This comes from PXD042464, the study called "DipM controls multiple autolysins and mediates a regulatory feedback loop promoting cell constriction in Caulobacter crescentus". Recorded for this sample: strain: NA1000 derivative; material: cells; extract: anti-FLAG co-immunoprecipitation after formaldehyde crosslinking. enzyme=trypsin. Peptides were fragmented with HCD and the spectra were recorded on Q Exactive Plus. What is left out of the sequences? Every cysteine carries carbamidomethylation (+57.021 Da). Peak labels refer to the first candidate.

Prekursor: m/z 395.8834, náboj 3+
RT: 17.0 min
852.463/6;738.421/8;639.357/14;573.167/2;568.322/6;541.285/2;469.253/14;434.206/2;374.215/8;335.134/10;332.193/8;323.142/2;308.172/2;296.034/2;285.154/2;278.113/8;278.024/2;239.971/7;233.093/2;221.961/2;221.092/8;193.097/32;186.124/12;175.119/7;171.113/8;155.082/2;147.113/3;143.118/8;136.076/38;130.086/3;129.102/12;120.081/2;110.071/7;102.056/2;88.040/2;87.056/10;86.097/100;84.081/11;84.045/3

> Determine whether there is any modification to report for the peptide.
Modifications to report: none.

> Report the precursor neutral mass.
Taking the proton mass 1.00728 off the m/z and then multiplying by 3 gives 1184.628 Da.

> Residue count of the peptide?
11 residues in total.

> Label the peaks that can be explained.
84.045 is Q-NH3 immonium | 84.081 is K-NH3 immonium | 86.097 is L/I immonium | 87.056 is N immonium | 110.071 is H immonium | 129.102 is y1-H2O | 130.086 is y1-NH3 | 136.076 is Y immonium | 143.118 is a2 | 147.113 is y1 | 171.113 is b2 | 193.097 is GY-CO internal | 221.092 is GY internal | 278.113 is YN internal | 285.154 is NVA internal | 308.172 is AVH internal | 332.193 is y3 | 335.134 is GYN internal | 434.206 is GYNV internal | 469.253 is y4 | 568.322 is y5 | 639.357 is y6 | 738.421 is y7 | 852.463 is y8

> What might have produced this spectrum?
LGYNVAVHGQK
Probability: 99%

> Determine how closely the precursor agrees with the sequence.
m/z (calc) = 395.8840; error = -1.5 ppm.